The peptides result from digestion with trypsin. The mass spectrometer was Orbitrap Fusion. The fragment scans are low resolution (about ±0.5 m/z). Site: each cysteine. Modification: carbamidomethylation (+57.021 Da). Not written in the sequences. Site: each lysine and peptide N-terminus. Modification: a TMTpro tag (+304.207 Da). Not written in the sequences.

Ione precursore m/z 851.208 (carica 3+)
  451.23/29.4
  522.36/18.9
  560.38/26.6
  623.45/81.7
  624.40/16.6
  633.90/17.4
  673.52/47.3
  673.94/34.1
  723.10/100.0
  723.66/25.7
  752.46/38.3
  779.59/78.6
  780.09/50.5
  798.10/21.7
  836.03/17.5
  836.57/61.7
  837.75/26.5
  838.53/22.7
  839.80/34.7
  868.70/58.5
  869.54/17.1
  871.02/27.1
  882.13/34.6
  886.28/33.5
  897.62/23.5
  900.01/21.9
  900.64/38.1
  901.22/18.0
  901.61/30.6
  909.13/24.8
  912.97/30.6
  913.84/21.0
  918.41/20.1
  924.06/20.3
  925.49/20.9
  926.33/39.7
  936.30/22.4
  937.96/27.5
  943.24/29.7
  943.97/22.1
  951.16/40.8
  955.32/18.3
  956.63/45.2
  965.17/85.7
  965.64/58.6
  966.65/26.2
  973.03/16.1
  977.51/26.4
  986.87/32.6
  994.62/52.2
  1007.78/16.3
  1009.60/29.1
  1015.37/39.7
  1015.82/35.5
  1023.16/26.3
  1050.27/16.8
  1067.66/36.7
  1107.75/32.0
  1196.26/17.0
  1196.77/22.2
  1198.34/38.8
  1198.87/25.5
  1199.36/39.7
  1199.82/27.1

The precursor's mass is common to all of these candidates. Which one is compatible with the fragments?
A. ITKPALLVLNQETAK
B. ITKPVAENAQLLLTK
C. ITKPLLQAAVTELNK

Best fit: A
Matches among the b and y ions: 16 for A, 6 for B and 7 for C.

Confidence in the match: 0.99
What each peak is:
451.23,y1
522.36,y2
560.38,b5++
623.45,y3
624.40,y3 iso1
673.52,b7++
723.10,b8++
752.46,y4
779.59,b9++
836.57,b10++
900.64,b11++
965.17,b12++
977.51,y6-NH3
994.62,y6
1015.82,b13++
1067.66,y14++
1107.75,y7